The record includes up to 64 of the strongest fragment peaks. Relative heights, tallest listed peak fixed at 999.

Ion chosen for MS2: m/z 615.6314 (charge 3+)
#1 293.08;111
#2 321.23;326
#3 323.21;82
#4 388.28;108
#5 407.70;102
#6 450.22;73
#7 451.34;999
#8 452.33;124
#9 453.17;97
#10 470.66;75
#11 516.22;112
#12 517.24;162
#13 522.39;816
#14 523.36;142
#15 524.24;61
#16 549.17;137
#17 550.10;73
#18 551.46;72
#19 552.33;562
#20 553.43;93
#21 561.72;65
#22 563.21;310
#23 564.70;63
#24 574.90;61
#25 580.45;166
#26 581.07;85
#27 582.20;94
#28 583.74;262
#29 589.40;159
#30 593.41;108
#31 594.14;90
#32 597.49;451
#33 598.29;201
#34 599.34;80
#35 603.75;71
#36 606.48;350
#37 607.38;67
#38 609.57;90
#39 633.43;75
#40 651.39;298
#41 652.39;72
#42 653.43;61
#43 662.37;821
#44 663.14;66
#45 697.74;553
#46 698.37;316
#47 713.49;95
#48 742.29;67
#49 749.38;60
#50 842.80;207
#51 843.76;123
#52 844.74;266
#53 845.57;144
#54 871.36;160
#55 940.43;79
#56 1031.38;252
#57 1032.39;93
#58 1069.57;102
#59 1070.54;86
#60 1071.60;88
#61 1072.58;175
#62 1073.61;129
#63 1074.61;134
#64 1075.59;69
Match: (+304.21)-NYC(+57.02)EC(+57.02)YEAK(+304.21)
How sure: near certain
Lower-ranked matches: none
Modifications: a TMTpro tag on the N-terminus, carbamidomethylation on C3, carbamidomethylation on C5 and a TMTpro tag on K9
Chemical formula: C67[13C]14H123N15[15N]4O25S2
Calculated mass: 1843.8730 Da
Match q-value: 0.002
From protein: Protein lin-54 homolog (LIN54, Q6MZP7)
Location: 609-617
Organism: Homo sapiens
Residues whose order the peaks leave open: N1-Y2
Annotation: y4++ 407.70, y1 451.34, y1 iso1 452.33, b5++ 516.22, y2 522.39, y2 iso1 523.36, y6++ 552.33, b2 582.20, b6++ 597.49, y3-H2O 633.43, y3 651.39, y3 iso1 652.39, b7++ 662.37, b8++ 697.74, b3 742.29, b4 871.36, b5 1031.38, b5 iso1 1032.39

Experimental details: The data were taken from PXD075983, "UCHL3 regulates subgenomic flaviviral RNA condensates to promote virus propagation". This sample is of Homo sapiens origin. Sample conditions: strain: HEK293; material: streptavidin pulldown of cell lysate; extract: biotinylated proteins (BASU proximity labelling, streptavidin enrichment); mixed conditions: ZIKV sfRNA-BoxB or control RNA motif, Zika virus or mock infection. Protease for the digest: trypsin. Fragmentation by CID; spectra measured on Q Exactive HF. Fragment tolerance: 0.5 m/z.